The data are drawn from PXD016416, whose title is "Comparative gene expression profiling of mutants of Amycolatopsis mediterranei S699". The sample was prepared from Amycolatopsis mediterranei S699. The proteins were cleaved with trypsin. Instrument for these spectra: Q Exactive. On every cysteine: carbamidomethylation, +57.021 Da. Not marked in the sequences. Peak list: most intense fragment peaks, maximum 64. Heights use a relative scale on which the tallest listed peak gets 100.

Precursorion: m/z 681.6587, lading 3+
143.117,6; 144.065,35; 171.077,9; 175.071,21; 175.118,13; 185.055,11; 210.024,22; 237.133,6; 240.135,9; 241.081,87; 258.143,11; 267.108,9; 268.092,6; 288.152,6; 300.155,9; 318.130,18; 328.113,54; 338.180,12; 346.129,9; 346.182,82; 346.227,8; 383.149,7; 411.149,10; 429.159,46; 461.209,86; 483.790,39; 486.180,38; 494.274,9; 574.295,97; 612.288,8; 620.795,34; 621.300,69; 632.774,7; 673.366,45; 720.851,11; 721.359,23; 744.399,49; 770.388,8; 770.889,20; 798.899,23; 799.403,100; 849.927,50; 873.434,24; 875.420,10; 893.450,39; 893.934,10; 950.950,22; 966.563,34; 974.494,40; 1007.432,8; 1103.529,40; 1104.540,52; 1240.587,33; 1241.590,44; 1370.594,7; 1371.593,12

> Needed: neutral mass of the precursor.
(m/z − 1.00728) × 3 = 2041.954 Da.

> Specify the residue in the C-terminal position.
R (arginine).

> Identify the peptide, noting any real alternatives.
1. (ac)-TDSTGVTVHETEAVIDNGR, 0.99

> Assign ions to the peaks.
y5	574.295
b2-H2O	241.081
y4	461.209
y3	346.182
b3-H2O	328.113
y10 M+1	1104.540
y7	744.399
b4-H2O	429.159
y6	673.366
y11 M+1	1241.590
y10	1103.529
y9	974.494
b5-H2O	486.180
b1	144.065
y11++	620.795
y11	1240.587
y8	873.434
y15++	798.899
a3	318.130
y1	175.118
internal TVH	338.180
internal TGV	258.143
y13++	720.851
internal HE	267.108
internal EAV	300.155
b3	346.129
internal TGV-H2O	240.135
y11-NH3++	612.288
y14++	770.388
b13	1370.594
internal VH	237.133

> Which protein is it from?
Polyribonucleotide nucleotidyltransferase (pnp, A0A9R0UBP2), residues 2 to 20.